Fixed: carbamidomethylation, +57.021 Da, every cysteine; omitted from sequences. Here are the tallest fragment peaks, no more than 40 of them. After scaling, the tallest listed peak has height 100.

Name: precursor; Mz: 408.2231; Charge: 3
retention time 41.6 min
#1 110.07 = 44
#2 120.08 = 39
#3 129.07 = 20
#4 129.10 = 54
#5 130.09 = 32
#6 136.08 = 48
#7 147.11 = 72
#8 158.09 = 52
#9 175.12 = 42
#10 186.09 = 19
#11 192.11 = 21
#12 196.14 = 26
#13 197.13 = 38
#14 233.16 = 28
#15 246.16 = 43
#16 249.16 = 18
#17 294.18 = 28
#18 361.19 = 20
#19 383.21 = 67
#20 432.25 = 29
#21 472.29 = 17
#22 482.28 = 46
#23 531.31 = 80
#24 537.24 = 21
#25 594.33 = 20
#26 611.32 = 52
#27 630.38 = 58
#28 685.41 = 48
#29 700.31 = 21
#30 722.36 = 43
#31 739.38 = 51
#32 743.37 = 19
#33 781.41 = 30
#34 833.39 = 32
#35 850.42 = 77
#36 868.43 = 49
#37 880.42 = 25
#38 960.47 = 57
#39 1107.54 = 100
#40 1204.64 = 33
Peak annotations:
175.12,y1
246.16,y2
383.21,y3
192.11,y3++
482.28,y4
611.32,y5
739.38,y6
868.43,y7
158.09,y1-NH3
722.36,y6-NH3
361.19,y6-H2O++
850.42,y7-H2O
594.33,b5-H2O
110.07,imm. H
Proposed peptide: QIIEQEVHAR
Match confidence: high
Mods: none; Chemical formula: C52H87N17O17; Precursor error: +0.7 ppm; Cleavages seen: 7 of 9; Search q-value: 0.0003

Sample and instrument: Digest: trypsin. What were the spectra measured on? Orbitrap Exploris 480.